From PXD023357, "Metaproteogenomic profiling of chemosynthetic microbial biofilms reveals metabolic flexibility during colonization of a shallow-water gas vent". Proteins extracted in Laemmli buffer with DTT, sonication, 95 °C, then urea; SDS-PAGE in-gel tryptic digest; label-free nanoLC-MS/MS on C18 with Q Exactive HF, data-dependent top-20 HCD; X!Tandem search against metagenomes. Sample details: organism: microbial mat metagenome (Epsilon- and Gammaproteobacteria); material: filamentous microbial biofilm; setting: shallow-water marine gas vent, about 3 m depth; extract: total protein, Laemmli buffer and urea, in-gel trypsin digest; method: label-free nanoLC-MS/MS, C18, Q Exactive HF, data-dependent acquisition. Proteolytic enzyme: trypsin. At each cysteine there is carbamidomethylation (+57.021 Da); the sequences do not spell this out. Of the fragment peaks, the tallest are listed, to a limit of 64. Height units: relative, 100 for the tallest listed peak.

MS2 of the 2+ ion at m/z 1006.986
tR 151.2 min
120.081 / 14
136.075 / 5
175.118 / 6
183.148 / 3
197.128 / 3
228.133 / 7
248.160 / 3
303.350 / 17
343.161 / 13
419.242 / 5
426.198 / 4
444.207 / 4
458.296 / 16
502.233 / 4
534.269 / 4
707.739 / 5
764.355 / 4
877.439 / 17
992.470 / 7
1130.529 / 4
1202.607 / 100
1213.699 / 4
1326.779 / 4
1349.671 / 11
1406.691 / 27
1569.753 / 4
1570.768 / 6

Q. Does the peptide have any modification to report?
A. No modifications to list.

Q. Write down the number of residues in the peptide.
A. The peptide is 17 residues long.

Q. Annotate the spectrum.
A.
m/z 120.081: Imm-F
m/z 136.075: Imm-Y
m/z 175.118: y1
m/z 228.133: b2
m/z 343.161: b3
m/z 419.242: y3
m/z 426.198: b4-H2O
m/z 444.207: b4
m/z 534.269: y4
m/z 764.355: y6
m/z 877.439: y7
m/z 992.470: y8
m/z 1202.607: y10
m/z 1349.671: y11
m/z 1406.691: y12
m/z 1569.753: y13
m/z 1570.768: y13 M+1

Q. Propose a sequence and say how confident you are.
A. LNDTYGFPLDLTEDMLR
Confidence: 0.99

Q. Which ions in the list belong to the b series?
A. b2, b3 and b4.

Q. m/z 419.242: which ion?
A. The ion y3 gives the peak at m/z 419.242; it corresponds to the last 3 residues (MLR), charge 1+.

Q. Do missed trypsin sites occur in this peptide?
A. No.